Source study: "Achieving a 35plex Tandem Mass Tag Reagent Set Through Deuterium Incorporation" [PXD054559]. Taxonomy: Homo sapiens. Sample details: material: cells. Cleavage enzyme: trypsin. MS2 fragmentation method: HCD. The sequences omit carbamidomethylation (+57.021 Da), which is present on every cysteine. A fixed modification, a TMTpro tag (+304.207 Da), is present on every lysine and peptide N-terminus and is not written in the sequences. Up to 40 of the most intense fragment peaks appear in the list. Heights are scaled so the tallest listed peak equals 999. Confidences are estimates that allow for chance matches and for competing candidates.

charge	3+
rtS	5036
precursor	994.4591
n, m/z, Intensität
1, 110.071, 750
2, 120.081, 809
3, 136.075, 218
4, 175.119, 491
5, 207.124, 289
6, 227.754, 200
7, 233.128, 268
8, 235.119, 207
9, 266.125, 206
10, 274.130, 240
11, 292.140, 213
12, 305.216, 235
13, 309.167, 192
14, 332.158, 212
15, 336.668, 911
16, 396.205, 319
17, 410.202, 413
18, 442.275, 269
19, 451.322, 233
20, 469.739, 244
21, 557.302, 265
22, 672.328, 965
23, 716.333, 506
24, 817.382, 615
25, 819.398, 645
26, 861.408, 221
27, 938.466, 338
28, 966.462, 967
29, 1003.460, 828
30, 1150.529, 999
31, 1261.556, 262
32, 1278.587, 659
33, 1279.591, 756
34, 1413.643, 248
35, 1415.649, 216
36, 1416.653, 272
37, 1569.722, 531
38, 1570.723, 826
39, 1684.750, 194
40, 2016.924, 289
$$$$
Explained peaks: 1150.529 y_9+ | 966.462 b_5+ | 672.328 b_3+ | 336.668 b_3++ | 1003.460 y_8+ | 1570.723 y_13+ M+1 | 120.081 immonium F | 1279.591 b_8-H2O+ | 110.071 immonium H | 1278.587 y_10+ | 819.398 b_4+ | 817.382 y_7+ | 1569.722 y_13+ | 716.333 y_6+ | 175.119 y_1+ | 410.202 b_4++ | 938.466 a_5+ | 207.124 int(PH-CO) | 1416.653 y_11+ M+1 | 442.275 b_1+ | 557.302 b_2+ | 1261.556 y_10-NH3+ | 305.216 tag ion | 136.075 immonium Y | 1415.649 y_11+ | 292.140 int(GPH) | 332.158 y_3-NH3+ | 235.119 int(PH) | 266.125 int(HQ) | 1684.750 y_14+
Likeliest peptide: HDDFFPYADGPHQFWTGYFSSR
ID confidence: confident
Could also be: none
PTMs: only the fixed ones
Error: +0.8 ppm
Explained intensity: 86%
Backbone bonds with an ion: 14 of 21
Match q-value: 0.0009
Taxon: Homo sapiens
Neutral mass: 2980.355 Da
Order not fixed by the main ion series: P6-A8, G10-P11, G17-S21